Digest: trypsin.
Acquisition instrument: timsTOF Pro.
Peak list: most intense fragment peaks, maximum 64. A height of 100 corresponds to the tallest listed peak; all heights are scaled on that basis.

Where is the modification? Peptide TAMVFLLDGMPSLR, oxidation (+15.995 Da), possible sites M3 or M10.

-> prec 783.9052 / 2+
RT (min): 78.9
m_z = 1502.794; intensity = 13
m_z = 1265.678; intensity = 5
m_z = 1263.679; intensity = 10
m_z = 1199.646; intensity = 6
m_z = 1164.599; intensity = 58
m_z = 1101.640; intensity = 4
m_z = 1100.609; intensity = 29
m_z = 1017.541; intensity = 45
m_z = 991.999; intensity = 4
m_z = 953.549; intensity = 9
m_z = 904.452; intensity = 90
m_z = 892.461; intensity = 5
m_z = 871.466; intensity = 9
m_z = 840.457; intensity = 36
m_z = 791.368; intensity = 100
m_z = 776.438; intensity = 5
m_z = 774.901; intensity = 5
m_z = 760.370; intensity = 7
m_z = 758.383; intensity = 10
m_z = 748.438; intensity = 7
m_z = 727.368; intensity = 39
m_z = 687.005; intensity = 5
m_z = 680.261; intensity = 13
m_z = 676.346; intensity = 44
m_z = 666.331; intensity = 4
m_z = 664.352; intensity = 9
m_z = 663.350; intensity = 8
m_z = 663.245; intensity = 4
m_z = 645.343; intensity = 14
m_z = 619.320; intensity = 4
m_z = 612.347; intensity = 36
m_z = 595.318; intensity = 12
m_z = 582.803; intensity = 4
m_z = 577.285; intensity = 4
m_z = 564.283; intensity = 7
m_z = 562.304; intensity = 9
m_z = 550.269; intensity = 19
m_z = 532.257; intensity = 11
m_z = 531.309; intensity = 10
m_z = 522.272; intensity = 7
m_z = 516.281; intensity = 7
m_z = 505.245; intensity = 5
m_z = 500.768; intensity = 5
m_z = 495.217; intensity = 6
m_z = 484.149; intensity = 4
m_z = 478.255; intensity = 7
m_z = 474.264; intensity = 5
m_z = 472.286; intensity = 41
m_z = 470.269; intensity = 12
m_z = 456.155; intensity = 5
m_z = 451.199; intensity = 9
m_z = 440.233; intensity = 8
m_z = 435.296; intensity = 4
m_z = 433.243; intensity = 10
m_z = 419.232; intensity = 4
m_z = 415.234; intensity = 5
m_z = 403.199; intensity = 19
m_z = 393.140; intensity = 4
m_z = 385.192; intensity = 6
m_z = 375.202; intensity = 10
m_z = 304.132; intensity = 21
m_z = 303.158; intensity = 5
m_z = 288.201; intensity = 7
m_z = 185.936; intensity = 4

TAMVFLLDGM[+15.9949]PSLR, modified at M10. Fits M10, not M3: y7 at 791.368, y8 at 904.452 and y10 at 1164.599.

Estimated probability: 99%
Fragment assignments:
288.201,y2
304.132,b3
375.202,a4
385.192,b4-H2O
403.199,b4
472.286,y4
500.768,y9-NH3++
522.272,a5
532.257,b5-H2O
550.269,b5
582.803,y10++
612.347,y6-CH4SO
619.320,y5
645.343,b6-H2O
663.350,b6
676.346,y6
727.368,y7-CH4SO
748.438,a7
774.901,parent-H2O++
776.438,b7
791.368,y7
840.457,y8-CH4SO
904.452,y8
1017.541,y9
1100.609,y10-CH4SO
1164.599,y10
1263.679,y11